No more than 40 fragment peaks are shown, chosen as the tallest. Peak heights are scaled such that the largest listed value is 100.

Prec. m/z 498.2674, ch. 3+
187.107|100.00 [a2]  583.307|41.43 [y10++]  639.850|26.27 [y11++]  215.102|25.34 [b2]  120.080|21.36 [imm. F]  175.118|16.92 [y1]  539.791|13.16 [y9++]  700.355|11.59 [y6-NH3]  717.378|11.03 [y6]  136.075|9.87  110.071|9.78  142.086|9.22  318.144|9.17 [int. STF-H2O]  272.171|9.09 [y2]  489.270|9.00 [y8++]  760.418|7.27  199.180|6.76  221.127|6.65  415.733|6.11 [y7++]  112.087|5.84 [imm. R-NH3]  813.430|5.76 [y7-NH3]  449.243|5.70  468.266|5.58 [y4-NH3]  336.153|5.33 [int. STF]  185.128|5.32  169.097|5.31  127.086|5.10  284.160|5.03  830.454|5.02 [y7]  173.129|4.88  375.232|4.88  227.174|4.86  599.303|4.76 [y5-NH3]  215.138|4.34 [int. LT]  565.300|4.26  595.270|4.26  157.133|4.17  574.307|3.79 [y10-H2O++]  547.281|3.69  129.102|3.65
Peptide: DVISTFLTMGRPR
Match confidence: 0.99
Modifications: none
Chemical formula: C65H109N19O19S
Monoisotopic mass: 1491.7868 Da
Precursor error: -4.3 ppm
Explained intensity: 75%
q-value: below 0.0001
Protein: Response regulator, LuxR family (NITMOv2_4038, A0A0K2GIJ7)
Location: 132-144
Organism: Nitrospira moscoviensis
Residues the ladder does not order: D1-V2, T8-R11

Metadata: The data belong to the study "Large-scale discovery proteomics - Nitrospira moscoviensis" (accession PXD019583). Source organism: Nitrospira moscoviensis. Recorded for this sample: run type: fraction series; strain: M-1; genome: NZ_CP011801.1; material: cells; medium: NOB mineral salts medium with nitrite; setting: membrane bioreactor, steady state; extract: soluble protein fraction, high pH reversed-phase fractionated; fraction: high pH fraction 8. The peptides come from proteins digested with trypsin. MS used: Q Exactive.